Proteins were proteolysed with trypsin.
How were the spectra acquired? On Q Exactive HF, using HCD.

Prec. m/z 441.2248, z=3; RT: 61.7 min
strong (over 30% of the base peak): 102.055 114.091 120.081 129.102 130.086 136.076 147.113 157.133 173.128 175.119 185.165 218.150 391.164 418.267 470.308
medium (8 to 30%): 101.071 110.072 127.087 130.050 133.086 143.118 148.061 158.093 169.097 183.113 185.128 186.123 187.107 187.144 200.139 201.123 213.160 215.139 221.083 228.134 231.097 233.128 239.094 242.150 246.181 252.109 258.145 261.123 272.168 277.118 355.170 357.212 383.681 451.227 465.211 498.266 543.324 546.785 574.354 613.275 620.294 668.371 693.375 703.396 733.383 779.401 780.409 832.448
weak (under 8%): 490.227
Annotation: y1 +K (147.113); y2 +A (218.150); y4 +TV (418.267); y6 +GV (574.354); y7 +E (703.396); y8 +E (832.448); b2 +FE (277.118); b3 +N (391.164); b4 +V (490.227); y1-H2O (129.102); y1-NH3 (130.086); y2-H2O (200.139); y2-NH3 (201.123); internal GVT (258.145); internal GVTV (357.212); imm(E) (102.055); imm(F) (120.081)
Possible peptides: {"FENVEEGVTVAK": "99%"}
PTMs: none | Calculated mass: 1320.6561 Da | Precursor mass error: -2.7 ppm | Intensity explained: 35%